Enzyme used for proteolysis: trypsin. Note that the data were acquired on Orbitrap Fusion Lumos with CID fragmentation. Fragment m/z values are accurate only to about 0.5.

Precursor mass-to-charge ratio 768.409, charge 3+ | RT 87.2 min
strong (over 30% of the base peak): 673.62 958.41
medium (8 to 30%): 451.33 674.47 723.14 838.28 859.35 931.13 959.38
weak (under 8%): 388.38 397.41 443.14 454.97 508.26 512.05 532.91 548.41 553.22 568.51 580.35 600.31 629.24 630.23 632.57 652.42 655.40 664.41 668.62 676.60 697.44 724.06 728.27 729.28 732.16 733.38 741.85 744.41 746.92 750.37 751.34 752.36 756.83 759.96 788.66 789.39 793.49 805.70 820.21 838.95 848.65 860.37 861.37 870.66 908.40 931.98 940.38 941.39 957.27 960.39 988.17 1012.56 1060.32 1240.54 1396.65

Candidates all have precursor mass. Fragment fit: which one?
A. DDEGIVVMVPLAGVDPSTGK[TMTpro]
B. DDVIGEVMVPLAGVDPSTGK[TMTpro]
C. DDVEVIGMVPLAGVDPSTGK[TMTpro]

Choice B (DDVIGEVMVPLAGVDPSTGK[TMTpro]). Matched fragment ions of the b and y series: 16 for A, 18 for B and 14 for C.

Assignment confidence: firm, 99%
Ion assignments:
451.33  y1
508.26  y2
793.49  y5
908.40  y6
673.62  y11++
723.14  y12++
838.28  y14++
931.13  y16++
443.14  b4
629.24  b6
728.27  b7
859.35  b8
958.41  b9
940.38  b9-H2O
630.23  b6 13C
729.28  b7 13C
860.37  b8 13C
959.38  b9 13C